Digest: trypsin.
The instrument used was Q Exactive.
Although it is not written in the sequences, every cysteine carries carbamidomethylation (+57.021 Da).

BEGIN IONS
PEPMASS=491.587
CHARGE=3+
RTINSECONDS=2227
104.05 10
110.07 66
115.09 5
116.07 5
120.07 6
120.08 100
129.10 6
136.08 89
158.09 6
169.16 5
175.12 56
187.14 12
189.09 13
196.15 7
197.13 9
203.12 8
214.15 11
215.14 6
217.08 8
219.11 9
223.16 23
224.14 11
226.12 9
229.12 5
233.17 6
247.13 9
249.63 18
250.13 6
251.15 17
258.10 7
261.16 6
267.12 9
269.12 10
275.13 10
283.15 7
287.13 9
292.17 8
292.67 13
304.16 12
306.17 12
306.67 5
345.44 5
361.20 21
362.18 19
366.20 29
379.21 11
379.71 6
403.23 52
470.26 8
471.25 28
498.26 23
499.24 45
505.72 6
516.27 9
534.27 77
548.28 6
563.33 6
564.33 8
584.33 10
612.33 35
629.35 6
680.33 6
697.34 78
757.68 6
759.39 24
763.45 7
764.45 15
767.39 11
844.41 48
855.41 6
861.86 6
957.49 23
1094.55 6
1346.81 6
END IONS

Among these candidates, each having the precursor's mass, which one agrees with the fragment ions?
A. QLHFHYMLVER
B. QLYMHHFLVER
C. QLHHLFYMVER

Option: C; peptide: QLHHLFYMVER. Number of matched b and y ions: 5 for A, 3 for B and 11 for C.

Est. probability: 0.99
Fragment assignments:
104.05	M immonium
110.07	H immonium
120.08	F immonium
136.08	Y immonium
158.09	y1-NH3
175.12	y1
214.15	a2
223.16	LH-CO internal
224.14	b2-H2O
229.12	VE internal
233.17	LF-CO internal
247.13	HH-CO internal
249.63	b4-H2O 2+
250.13	b4-NH3 2+
251.15	LH internal
261.16	LF internal
275.13	HH internal
287.13	y2-NH3
304.16	y2
306.17	b5-H2O 2+
306.67	b5-NH3 2+
361.20	b3-H2O
362.18	b3-NH3
379.21	b3
379.71	b6-H2O 2+
403.23	y3
498.26	b4-H2O
499.24	b4-NH3
516.27	b4
534.27	y4
612.33	b5-NH3
629.35	b5
697.34	y5
759.39	b6-NH3
844.41	y6
957.49	y7
1094.55	y8